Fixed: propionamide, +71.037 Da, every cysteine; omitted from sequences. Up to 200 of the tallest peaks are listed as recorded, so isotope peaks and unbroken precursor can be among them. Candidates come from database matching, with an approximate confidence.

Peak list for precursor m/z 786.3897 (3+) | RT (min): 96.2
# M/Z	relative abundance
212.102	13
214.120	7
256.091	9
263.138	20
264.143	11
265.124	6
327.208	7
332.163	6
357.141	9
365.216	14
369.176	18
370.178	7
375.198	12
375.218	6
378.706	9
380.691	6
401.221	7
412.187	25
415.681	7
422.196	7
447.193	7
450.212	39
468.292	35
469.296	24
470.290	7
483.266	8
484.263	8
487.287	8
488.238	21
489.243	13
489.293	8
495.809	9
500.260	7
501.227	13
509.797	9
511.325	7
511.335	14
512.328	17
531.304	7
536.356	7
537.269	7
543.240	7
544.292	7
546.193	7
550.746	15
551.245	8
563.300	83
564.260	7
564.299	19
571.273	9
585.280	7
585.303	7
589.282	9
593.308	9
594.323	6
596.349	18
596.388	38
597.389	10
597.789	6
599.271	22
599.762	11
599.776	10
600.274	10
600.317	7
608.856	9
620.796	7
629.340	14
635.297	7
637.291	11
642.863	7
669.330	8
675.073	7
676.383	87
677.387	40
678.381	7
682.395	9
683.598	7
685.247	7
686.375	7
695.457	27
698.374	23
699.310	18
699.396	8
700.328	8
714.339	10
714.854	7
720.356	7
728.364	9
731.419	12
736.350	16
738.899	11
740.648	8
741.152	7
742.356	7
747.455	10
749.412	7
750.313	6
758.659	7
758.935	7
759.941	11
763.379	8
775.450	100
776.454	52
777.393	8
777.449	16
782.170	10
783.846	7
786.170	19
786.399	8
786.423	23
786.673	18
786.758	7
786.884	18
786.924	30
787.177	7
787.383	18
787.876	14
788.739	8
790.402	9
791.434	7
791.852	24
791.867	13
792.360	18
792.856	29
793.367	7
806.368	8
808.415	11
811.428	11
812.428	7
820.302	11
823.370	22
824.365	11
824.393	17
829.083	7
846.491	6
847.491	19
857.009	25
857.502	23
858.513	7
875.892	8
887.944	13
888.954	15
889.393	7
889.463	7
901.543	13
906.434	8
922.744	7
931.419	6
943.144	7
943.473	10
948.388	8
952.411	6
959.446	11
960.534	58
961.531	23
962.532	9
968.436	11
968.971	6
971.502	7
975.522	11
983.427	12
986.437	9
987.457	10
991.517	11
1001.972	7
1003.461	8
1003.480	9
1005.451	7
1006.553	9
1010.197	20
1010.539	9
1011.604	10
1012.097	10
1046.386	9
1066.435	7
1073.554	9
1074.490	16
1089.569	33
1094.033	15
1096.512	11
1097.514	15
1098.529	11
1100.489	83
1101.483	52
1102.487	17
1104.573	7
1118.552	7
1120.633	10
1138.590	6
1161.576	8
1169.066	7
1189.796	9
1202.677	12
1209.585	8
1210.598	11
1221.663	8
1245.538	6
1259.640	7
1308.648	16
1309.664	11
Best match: FPVFNMSYNPAENAVLLCTR - 99%
Mods: only the fixed ones | Calculated mass: 2356.1344 Da | Mass error: +5.5 ppm | Source protein: Coatomer subunit alpha (COPA, P53621) | Protein positions: 363-382 | Residues whose order the peaks leave open: F1-M6, P10-A11, C18-R20
Identified fragments: 775.450 y6; 676.383 y5; 1100.489 b9; 563.300 y4; 960.534 y8; 776.454 y6 isotope; 1101.483 b9 isotope; 677.387 y5 isotope; 450.212 y3; 1089.569 y9; 412.187 int NPAE; 961.531 y8 isotope; 823.370 b7; 564.299 y4 isotope; 1102.487 b9 2nd isotope; 736.350 b6; 629.340 y11^2+; 968.436 b8-H2O; 962.532 y8 2nd isotope; 589.282 int PVFNM; 986.437 b8; 806.368 b7-NH3; 401.221 int LLC; 846.491 y7

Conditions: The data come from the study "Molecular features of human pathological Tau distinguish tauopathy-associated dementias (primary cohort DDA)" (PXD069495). Sample origin: Homo sapiens. The proteins were cleaved with trypsin. Which instrument? timsTOF Pro.